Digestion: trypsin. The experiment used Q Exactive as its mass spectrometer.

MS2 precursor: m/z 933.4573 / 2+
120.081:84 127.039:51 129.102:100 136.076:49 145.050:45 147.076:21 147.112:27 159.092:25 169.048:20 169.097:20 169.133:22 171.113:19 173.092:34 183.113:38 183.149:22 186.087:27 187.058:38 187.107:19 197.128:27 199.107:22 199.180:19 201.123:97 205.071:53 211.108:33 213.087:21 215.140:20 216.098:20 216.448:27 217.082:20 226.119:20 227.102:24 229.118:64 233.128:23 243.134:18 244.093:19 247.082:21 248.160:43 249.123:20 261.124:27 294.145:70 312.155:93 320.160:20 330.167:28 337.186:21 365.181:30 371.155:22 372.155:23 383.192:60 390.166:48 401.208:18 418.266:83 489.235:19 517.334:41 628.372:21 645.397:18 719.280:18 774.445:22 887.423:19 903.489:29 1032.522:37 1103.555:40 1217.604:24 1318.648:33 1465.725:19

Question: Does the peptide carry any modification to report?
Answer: No, there is none to report.

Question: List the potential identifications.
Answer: EVTAFTNAEEEQVGLTK - secure

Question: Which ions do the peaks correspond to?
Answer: [(129.102, "y1-18"), (201.123, "a2"), (312.155, "b3-18"), (120.081, "F immonium"), (418.266, "y4"), (229.118, "b2"), (383.192, "b4-18"), (248.160, "y2"), (517.334, "y5"), (1103.555, "y10"), (1032.522, "y9"), (173.092, "int TA"), (1318.648, "y12"), (211.108, "b2-18"), (903.489, "y8"), (330.167, "b3"), (147.112, "y1"), (186.087, "int NA"), (197.128, "int LT-18"), (1217.604, "y11"), (774.445, "y7"), (628.372, "y6-17"), (215.140, "int LT"), (216.098, "int TN"), (320.160, "int TAF"), (249.123, "int FT"), (171.113, "int GL"), (1465.725, "y13"), (645.397, "y6"), (401.208, "b4")]

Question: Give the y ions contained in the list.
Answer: y1, y2, y4, y5, y6, y7, y8, y9, y10, y11, y12 and y13.

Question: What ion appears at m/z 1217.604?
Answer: Ion y11 is the peak at m/z 1217.604: the last 11 residues (NAEEEQVGLTK), charge 1+.

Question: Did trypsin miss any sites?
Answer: It has none.